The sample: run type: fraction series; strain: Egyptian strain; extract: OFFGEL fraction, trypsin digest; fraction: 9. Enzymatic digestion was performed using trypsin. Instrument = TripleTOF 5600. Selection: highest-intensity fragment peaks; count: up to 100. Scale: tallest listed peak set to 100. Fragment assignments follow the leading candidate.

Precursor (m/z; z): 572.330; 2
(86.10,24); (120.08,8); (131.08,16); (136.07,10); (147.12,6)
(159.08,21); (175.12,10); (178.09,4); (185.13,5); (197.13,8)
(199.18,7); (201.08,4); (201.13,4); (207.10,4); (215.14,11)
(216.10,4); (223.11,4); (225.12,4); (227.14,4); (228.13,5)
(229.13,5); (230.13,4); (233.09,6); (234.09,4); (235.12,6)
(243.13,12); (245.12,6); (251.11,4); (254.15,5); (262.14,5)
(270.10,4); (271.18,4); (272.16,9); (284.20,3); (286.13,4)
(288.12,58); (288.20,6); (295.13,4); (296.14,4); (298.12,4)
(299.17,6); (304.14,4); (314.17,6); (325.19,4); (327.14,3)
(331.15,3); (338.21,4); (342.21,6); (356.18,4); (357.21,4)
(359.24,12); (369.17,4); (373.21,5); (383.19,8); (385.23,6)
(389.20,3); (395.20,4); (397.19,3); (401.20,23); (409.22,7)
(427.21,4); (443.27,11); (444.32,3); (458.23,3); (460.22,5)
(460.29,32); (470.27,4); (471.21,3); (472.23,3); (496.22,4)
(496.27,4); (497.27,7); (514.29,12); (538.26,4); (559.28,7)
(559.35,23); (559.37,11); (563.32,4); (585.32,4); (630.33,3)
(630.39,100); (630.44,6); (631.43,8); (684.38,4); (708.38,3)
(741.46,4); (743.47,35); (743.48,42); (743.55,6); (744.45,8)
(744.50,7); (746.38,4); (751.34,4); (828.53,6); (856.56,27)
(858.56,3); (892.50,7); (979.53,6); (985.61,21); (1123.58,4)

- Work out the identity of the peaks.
  175.12 y1 +R
288.20 y2 +L
359.24 y3 +A
460.29 y4 +T
559.35 y5 +V
630.39 y6 +A
743.48 y7 +L
856.56 y8 +L
985.61 y9 +E
159.08 b2 +SA
288.12 b3 +E
401.20 b4 +L
514.29 b5 +L
585.32 b6 +A
684.38 b7 +V
271.18 y2-17
342.21 y3-17
443.27 y4-17
270.10 b3-18
383.19 b4-18
496.27 b5-18
373.21 a4
185.13 int. LA
201.08 int. AE
243.13 int. EL
254.15 int. AVT-18
272.16 int. AVT
284.20 int. LAV
314.17 int. AEL
86.10 imm(L/I)

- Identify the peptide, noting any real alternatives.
  SAELLAVTALR (0.90)

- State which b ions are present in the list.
  b2, b3, b4, b5, b6 and b7.

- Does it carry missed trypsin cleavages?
  None present.

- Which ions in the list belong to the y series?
  y1, y2, y3, y4, y5, y6, y7, y8 and y9.